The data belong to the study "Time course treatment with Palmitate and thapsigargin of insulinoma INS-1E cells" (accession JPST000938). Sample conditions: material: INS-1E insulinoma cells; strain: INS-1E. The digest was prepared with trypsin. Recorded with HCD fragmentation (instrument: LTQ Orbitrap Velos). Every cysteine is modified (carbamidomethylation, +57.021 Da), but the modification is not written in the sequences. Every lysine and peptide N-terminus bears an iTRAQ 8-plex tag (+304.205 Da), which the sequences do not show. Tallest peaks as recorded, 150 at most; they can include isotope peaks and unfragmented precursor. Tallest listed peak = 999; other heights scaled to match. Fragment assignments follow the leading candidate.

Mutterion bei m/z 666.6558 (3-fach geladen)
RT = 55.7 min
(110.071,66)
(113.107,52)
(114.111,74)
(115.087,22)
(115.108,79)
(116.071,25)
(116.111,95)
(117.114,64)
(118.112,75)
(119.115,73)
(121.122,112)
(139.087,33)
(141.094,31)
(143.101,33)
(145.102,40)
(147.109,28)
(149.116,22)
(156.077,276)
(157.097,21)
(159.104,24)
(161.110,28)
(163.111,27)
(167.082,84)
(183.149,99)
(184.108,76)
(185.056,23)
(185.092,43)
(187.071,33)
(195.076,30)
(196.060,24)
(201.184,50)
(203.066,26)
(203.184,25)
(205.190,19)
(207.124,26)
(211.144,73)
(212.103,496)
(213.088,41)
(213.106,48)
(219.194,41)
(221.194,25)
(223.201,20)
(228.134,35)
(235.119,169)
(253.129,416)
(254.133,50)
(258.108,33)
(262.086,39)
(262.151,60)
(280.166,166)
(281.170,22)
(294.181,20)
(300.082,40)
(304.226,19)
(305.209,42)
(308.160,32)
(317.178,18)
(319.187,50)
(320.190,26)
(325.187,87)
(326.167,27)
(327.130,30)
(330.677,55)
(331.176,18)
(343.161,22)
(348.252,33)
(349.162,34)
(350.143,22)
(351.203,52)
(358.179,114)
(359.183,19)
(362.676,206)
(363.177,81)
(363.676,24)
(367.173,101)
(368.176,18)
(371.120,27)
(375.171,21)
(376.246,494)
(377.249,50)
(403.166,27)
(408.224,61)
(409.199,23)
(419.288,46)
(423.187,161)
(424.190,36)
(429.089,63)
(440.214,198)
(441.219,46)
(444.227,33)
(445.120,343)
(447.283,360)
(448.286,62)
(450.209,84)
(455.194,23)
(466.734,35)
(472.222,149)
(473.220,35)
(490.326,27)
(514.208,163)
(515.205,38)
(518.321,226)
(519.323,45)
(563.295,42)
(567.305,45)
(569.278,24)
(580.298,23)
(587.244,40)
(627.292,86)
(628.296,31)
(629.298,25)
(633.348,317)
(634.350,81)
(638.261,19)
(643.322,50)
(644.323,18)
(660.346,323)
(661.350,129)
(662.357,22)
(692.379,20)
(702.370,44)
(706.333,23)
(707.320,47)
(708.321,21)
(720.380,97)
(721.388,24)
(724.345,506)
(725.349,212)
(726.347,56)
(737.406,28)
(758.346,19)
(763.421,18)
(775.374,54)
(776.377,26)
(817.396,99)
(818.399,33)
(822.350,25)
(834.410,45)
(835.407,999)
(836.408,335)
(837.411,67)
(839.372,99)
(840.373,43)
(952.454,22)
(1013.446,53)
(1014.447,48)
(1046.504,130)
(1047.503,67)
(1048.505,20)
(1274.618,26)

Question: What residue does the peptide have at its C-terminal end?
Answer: It is histidine (H).

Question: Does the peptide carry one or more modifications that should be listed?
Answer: Yes, it bears oxidation on M13.

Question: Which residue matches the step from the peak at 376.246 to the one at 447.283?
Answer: Peak-to-peak difference 71.037; matches alanine (A), residue mass 71.037.

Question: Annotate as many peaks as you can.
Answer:
156.077,y1
253.129,y2
367.173,y3
514.208,y4
627.292,y5
724.345,y6
362.676,y6(2+)
839.372,y7
952.454,y8
376.246,b1
447.283,b2
518.321,b3
633.348,b4
720.380,b5
835.407,b6
1046.504,b8
1274.618,b10
235.119,y2-H2O
349.162,y3-H2O
350.143,y3-NH3
450.209,y4-CH4SO
563.295,y5-CH4SO
660.346,y6-CH4SO
707.320,y6-NH3
330.677,y6-CH4SO(2+)
775.374,y7-CH4SO
822.350,y7-NH3
702.370,b5-H2O
817.396,b6-H2O
348.252,a1
419.288,a2
490.326,a3
692.379,a5
183.149,int. PL-CO
184.108,int. PN-CO
185.056,int. DS-H2O
185.092,int. DP-CO
187.071,int. AD
203.066,int. DS
211.144,int. PL
212.103,int. PN
213.088,int. DP
228.134,int. NL
258.108,int. AAD
262.086,int. M(ox)N
325.187,int. PNL
326.167,int. LDP
327.130,int. DPN
343.161,int. NLD
358.179,int. PLM(ox)
375.171,int. LM(ox)N
440.214,int. DPNL
472.222,int. PLM(ox)N
569.278,int. PLM(ox)NP
110.071,imm(H)
305.209,tag ion
113.107,reporter
114.111,reporter
115.108,reporter
116.111,reporter
117.114,reporter
118.112,reporter
119.115,reporter
121.122,reporter
213.106,int. PN+i
254.133,y2+i
331.176,y6-CH4SO(2+)+i
359.183,int. PLM(ox)+i
363.177,y6(2+)+i
363.676,y6(2+)+2i
368.176,y3+i
377.249,b1+i
441.219,int. DPNL+i
448.286,b2+i
473.220,int. PLM(ox)N+i
515.205,y4+i
519.323,b3+i
628.296,y5+i
629.298,y5+2i
634.350,b4+i
661.350,y6-CH4SO+i
662.357,y6-CH4SO+2i
708.321,y6-NH3+i
721.388,b5+i
725.349,y6+i
726.347,y6+2i
776.377,y7-CH4SO+i
818.399,b6-H2O+i
836.408,b6+i
837.411,b6+2i
840.373,y7+i
1047.503,b8+i
1048.505,b8+2i

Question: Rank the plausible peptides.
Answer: AAADSDPNLDPLM(ox)NPH (prob. 99%)

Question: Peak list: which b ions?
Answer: b1, b2, b3, b4, b5, b6, b8 and b10.

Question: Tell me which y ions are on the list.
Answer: y1, y2, y3, y4, y5, y6, y7 and y8.

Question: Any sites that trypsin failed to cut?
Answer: The peptide contains none.